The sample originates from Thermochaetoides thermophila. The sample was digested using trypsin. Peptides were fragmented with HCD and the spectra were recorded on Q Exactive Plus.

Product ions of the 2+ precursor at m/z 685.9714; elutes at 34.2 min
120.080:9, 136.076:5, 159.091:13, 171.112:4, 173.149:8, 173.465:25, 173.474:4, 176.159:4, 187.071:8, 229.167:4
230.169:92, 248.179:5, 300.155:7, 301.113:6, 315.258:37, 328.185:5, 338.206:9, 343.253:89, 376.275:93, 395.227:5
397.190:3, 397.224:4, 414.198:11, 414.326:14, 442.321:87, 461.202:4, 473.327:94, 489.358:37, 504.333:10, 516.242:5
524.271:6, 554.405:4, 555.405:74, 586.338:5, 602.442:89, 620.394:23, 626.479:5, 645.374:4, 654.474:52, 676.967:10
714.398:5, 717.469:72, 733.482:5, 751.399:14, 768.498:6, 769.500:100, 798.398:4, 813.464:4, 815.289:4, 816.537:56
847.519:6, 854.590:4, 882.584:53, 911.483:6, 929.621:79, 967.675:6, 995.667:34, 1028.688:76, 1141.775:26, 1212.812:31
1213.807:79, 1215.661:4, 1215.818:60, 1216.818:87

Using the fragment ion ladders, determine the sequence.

The neutral mass is 1369.928 Da for the 2+ precursor at m/z 685.9714.

The y-ion series, read from the C-terminus, with a start of 19.018 (water plus a proton):
y1 376.275: +357.257 = K(+229.16)
y2 489.358: +113.083 = L/I
y3 602.442: +113.084 = L/I
y4 717.469: +115.027 = D
y5 816.537: +99.068 = V
y6 929.621: +113.084 = L/I
y7 1028.688: +99.067 = V
Mass difference, last y ion to MH+: 342.25 = L/I with the terminal +229.16

Here is the b series, read from the N-terminus and starting from a proton (1.007):
b1 343.253: +342.246 = L/I with the terminal +229.16
b2 442.321: +99.068 = V
b3 555.405: +113.084 = L/I
b4 654.474: +99.069 = V
b5 769.500: +115.026 = D
b6 882.584: +113.084 = L/I
b7 995.667: +113.083 = L/I
Mass difference, last b ion to MH+ minus H2O: 357.26 = K(+229.16)

The peptide that matches is [TMT6plex]-LVLVDLIK[TMT6plex], with a calculated mass of 1369.931 Da. Telling L from I takes more than these masses.

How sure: 0.99
Peaks accounted for:
ion	m/z
whole tag	230.169
a1+	315.258
int LVD	328.185
b1+	343.253
y1+	376.275
a2+	414.326
b2+	442.321
y2+	489.358
b3+	555.405
y3+	602.442
a4+	626.479
b4+	654.474
precursor-H2O++	676.967
y4+	717.469
b5+	769.500
y5+	816.537
a6+	854.590
b6+	882.584
y6+	929.621
a7+	967.675
b7+	995.667
y7+	1028.688